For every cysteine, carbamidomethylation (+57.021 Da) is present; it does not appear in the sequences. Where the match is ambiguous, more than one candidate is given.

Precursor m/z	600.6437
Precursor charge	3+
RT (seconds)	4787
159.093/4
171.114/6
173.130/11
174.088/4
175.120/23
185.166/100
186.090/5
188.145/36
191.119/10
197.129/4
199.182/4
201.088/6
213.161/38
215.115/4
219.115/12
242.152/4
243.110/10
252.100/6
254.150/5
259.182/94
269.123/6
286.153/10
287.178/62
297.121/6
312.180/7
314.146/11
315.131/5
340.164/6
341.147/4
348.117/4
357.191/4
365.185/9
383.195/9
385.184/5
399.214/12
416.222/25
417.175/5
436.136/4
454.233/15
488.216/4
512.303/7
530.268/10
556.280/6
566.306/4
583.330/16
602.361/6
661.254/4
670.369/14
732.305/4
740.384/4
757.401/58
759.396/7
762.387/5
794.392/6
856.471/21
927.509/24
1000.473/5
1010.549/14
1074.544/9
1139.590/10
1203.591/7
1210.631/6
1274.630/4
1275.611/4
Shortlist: {"LVAGGGAAEM[Oxidation]AVSSALSHR": "99%"}
Theoretical neutral mass: 1798.8996 Da
Precursor error: +5.4 ppm
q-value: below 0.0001
From protein: T-complex protein 1 subunit gamma (101744569, A0A8R1WM51)
Residues: 408-426
Taxon: Bombyx mori
Precursor neutral mass: 1798.909 Da
Residues whose order the peaks leave open: L1-V2, A3-A7
Labelled peaks:
175.120 y1
312.180 y2
399.214 y3
512.303 y4
583.330 y5
670.369 y6
757.401 y7
856.471 y8
927.509 y9
1074.544 y10
1203.591 y11
1274.630 y12
794.392 y17++
213.161 b2
566.306 y5-NH3
1010.549 y10-CH4SO
1139.590 y11-CH4SO
1210.631 y12-CH4SO
762.387 y17-CH4SO++
185.166 a2
171.114 int VA
186.090 int AGG
201.088 int AE
243.110 int AGGG

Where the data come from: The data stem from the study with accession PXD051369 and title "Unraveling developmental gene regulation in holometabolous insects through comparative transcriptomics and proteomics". The sample material stems from Bombyx mori. Experimental condition: material: whole animal; time: egg, freshly laid (white); stage: egg. Protease: trypsin. Mass spectrometer: Orbitrap Exploris 480. Fragmentation method: HCD.